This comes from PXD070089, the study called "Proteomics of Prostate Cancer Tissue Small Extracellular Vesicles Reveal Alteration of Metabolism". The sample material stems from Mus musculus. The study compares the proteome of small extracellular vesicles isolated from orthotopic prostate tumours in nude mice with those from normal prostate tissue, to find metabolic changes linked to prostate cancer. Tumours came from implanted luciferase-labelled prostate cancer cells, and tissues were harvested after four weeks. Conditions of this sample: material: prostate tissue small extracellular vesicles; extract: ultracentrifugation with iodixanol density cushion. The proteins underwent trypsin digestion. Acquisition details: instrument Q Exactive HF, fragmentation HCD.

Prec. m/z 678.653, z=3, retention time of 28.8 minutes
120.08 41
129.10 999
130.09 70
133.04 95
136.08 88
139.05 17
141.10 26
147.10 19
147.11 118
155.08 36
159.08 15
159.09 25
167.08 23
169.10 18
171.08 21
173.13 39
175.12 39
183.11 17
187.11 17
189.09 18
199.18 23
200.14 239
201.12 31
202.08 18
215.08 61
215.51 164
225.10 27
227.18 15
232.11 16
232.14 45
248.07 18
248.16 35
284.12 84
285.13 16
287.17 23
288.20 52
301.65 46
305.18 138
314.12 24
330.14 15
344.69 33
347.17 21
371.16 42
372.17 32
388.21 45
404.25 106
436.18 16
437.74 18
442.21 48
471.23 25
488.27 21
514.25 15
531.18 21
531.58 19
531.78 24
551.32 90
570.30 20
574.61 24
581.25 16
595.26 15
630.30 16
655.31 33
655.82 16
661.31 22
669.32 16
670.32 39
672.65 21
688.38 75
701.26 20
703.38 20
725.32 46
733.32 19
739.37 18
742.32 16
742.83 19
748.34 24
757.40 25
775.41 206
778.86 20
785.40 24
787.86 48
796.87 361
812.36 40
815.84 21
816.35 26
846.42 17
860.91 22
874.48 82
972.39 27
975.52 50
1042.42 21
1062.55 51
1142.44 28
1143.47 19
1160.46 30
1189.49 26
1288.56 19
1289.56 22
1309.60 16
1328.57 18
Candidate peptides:
1. C(+39.99)VAKPGESC(+57.02)STVSHFVGTK [0.70]
Annotated peaks: 147.11 y1, 248.16 y2, 305.18 y3, 404.25 y4, 551.32 y5, 688.38 y6, 344.69 y6^2+, 775.41 y7, 388.21 y7^2+, 874.48 y8, 437.74 y8^2+, 975.52 y9, 488.27 y9^2+, 1062.55 y10, 531.78 y10^2+, 1309.60 y12, 655.31 y12^2+, 748.34 y14^2+, 796.87 y15^2+, 860.91 y16^2+, 314.12 b3, 442.21 b4, 725.32 b7, 812.36 b8, 972.39 b9, 1160.46 b11, 742.32 b14^2+, 815.84 b15^2+, 129.10 y1-H2O, 130.09 y1-NH3, 287.17 y3-H2O, 757.40 y7-H2O, 787.86 y15-H2O^2+, 1142.44 b11-H2O, 1328.57 b13-H2O, 733.32 b14-H2O^2+, 215.08 a2, 672.65 precursor-H2O^3+, 155.08 PG internal, 159.08 GT internal, 169.10 VS-H2O internal, 171.08 ST-H2O internal, 173.13 TV-CO internal, 183.11 TV-H2O internal, 187.11 VS internal, 189.09 ST internal, 200.14 AK internal, 201.12 TV internal, 225.10 SH internal, 248.07 SC(+57.02) internal, 284.12 PGE internal, 371.16 PGES internal, 372.17 SHF internal, 471.23 VSHF internal, 531.18 PGESC(+57.02) internal, 120.08 immonium F, 133.04 immonium C(cam), 742.83 b14^2+ 13C, 816.35 b15^2+ 13C